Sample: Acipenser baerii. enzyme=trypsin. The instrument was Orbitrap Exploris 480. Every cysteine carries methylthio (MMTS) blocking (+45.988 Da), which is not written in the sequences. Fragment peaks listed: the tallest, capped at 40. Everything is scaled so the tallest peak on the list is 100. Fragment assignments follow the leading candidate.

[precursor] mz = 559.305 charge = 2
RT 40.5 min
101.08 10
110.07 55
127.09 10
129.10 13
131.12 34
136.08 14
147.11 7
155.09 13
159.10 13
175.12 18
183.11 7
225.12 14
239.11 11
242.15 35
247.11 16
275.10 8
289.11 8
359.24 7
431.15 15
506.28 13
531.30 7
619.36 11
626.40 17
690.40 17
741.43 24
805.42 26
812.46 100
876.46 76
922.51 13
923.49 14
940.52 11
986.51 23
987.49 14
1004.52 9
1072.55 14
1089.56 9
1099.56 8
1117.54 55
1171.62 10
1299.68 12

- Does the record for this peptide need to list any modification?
  Yes. To be listed: oxidation on M7.

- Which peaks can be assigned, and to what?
  175.12  y1 +R
359.24  y3 +AL
506.28  y4 +M[+15.9949]
619.36  y5 +L
690.40  y6 +A
805.42  y7 +D
876.46  y8 +A
1004.52  y9 +Q
242.15  b2 +IQ
741.43  y7-CH4SO
812.46  y8-CH4SO
940.52  y9-CH4SO
986.51  y9-H2O
987.49  y9-NH3
225.12  b2-NH3

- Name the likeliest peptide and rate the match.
  IQADALM[+15.9949]ALR
Reliability: 99%

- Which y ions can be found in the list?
  y1, y3, y4, y5, y6, y7, y8 and y9.

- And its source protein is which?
  Guanylate cyclase (EOD39_8564, A0A662YZ26, Acipenser ruthenus), residues 1802 to 1811; it is shared, with other genes numbering 1.

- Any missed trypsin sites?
  No missed sites.

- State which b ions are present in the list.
  b2.